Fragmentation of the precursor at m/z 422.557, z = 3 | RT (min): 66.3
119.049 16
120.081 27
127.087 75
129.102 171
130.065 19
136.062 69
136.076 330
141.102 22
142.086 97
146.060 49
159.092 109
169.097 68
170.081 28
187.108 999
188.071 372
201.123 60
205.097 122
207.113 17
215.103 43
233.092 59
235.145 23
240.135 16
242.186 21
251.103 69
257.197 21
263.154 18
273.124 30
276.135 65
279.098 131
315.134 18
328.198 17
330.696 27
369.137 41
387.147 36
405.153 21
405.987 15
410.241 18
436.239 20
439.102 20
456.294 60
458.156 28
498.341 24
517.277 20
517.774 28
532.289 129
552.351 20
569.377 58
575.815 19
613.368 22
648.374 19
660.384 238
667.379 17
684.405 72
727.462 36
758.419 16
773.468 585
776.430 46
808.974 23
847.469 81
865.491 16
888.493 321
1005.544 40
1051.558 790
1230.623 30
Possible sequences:
1. DVYDIKKQAW, firm
PTMs: none
Chemical formula: C59H88N14O17
Share of listed intensity explained: 68%
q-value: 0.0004
Protein's organism: Homo sapiens
Neutral mass: 1264.649 Da
Marked peaks: y1+ at 205.097 | y2+ at 276.135 | y4+ at 532.289 | y5+ at 660.384 | y5++ at 330.696 | y6+ at 773.468 | y7+ at 888.493 | y8+ at 1051.558 | y9++ at 575.815 | b2+ at 215.103 | y7-NH3++ at 436.239 | y8-H2O++ at 517.277 | y8-NH3++ at 517.774 | a2+ at 187.108 | internal IK at 242.186 | internal YD-CO at 251.103 | internal KK at 257.197 | internal YD at 279.098 | internal KQA at 328.198 | internal KKQA at 456.294 | internal IKKQ at 498.341 | Imm-Y at 136.076 | Imm-W at 159.092

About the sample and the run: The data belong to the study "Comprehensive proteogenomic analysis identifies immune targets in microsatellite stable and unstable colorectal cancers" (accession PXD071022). The sample was prepared from Homo sapiens. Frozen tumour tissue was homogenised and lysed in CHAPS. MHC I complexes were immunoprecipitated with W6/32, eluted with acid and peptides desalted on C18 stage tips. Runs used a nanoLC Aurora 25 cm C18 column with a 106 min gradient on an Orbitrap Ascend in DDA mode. Sample conditions: material: primary tumor tissue (large intestine); clinical group: colorectal adenocarcinoma; extract: HLA class I peptides (W6/32 immunoprecipitation). The analysis was done without digesting the sample with a protease. For these measurements the instrument was Orbitrap Ascend.